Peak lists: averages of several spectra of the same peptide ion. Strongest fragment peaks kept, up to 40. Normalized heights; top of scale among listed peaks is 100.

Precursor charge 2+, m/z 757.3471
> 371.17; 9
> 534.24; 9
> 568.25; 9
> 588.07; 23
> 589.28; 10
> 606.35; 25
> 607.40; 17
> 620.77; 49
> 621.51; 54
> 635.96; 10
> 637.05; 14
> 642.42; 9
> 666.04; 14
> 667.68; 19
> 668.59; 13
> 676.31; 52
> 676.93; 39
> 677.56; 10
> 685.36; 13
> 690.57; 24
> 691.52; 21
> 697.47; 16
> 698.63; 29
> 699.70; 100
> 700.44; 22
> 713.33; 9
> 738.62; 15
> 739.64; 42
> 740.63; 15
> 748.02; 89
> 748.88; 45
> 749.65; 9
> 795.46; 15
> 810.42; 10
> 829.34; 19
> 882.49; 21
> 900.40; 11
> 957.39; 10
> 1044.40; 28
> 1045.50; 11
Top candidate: IGAHNLLYNM[+15.9949]S[+79.9663]GK
Probability: 99%
Stretches of unproven order: I1-A3, N5-L6, N9-M10, S11-K13
Identified fragments:
  371.17 y3
  795.46 y6
  568.25 y9^2+
  637.05 y10^2+
  606.35 b6
  882.49 b8
  534.24 y5-H3PO4
  697.47 y6-H3PO4
  810.42 y7-H3PO4
  748.02 parent-H2O^2+

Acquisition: The specimen is from Plasmodium falciparum. The fragments were produced by CID. MS2 resolution: low (0.5 m/z tolerance).